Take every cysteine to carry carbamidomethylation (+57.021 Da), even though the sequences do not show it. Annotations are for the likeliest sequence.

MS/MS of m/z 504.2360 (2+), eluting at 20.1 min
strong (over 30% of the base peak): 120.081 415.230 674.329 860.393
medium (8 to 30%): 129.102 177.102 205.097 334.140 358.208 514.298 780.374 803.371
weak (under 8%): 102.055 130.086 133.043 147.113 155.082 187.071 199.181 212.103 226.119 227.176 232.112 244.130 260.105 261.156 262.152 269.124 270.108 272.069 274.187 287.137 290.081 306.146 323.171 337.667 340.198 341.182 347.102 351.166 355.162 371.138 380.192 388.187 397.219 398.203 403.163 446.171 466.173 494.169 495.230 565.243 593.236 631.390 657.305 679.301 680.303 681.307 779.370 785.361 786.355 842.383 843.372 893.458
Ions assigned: y1 = 147.113 | y2 = 261.156 | y3 = 358.208 | y4 = 415.230 | y5 = 514.298 | y6 = 674.329 | y6 2+ = 337.667 | y7 = 803.371 | y8 = 860.393 | b2 = 205.097 | b3 = 334.140 | b4 = 494.169 | b5 = 593.236 | y1-H2O = 129.102 | y1-NH3 = 130.086 | y2-NH3 = 244.130 | y3-H2O = 340.198 | y3-NH3 = 341.182 | y4-H2O = 397.219 | y4-NH3 = 398.203 | y6-NH3 = 657.305 | y7-H2O = 785.361 | y8-H2O = 842.383 | y8-NH3 = 843.372 | a2 = 177.102 | a3 = 306.146 | a4 = 466.173 | a5 = 565.243 | precursor-H2O 2+ = 495.230 | internal GP = 155.082 | internal GE = 187.071 | internal PN = 212.103 | internal CV-CO = 232.112 | internal CV = 260.105 | internal GPN = 269.124 | internal EC-H2O = 272.069 | internal EC = 290.081 | internal GEC = 347.102 | internal GECV = 446.171 | Imm-E = 102.055 | Imm-F = 120.081 | Imm-C(cam) = 133.043
Peptide: FGECVGPNK, 99%
Chemical formula: C43H66N12O14S
Error: +3.2 ppm
Explained intensity: 86%
Backbone bonds with an ion: 8 of 8
Residues whose order the peaks leave open: none

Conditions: Fragment ions were generated by HCD. Source: synthetic peptides.